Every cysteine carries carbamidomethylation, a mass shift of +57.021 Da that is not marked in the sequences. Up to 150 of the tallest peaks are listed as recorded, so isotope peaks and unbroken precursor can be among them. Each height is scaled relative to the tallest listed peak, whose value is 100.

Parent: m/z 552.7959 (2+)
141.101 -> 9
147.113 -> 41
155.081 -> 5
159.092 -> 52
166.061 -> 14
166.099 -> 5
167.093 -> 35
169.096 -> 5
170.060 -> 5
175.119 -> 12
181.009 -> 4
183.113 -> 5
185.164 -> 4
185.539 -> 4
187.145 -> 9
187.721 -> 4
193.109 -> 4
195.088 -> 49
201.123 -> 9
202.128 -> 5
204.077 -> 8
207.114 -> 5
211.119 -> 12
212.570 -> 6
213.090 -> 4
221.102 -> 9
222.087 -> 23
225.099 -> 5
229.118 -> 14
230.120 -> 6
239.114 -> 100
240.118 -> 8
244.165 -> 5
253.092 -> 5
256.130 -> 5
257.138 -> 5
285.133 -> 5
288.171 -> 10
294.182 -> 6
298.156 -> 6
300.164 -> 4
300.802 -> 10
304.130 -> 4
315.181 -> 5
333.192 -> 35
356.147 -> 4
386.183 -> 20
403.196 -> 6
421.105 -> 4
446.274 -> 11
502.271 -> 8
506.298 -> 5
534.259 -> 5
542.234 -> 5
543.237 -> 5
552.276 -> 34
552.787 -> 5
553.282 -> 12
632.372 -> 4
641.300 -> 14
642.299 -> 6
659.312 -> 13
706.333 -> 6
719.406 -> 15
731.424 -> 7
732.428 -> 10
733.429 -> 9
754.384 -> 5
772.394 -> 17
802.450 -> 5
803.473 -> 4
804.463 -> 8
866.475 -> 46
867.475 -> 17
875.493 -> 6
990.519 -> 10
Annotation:
147.113	y1
159.092	immonium W
211.119	a2
221.102	b2-H2O
239.114	b2
240.118	b2 13C
257.138	internal HF-CO
285.133	internal HF
315.181	y2-H2O
333.192	y2
386.183	b3
446.274	y3
502.271	y8++
542.234	b5-H2O
632.372	y5
641.300	b6-H2O
642.299	b6-H2O 13C
659.312	b6
719.406	y6
754.384	b7-H2O
772.394	b7
866.475	y7
867.475	y7 13C
Likeliest peptide: THFSSVLWK (prob. 0.99)
Mods: none
Neutral mass: 1103.577 Da
Order not fixed by the main ion series: S5-V6

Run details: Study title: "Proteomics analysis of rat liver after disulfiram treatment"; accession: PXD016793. Organism: Rattus norvegicus. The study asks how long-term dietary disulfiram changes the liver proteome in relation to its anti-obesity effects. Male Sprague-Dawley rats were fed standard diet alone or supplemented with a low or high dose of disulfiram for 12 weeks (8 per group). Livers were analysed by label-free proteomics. Digest: trypsin. Fragmentation by HCD; spectra measured on Q Exactive.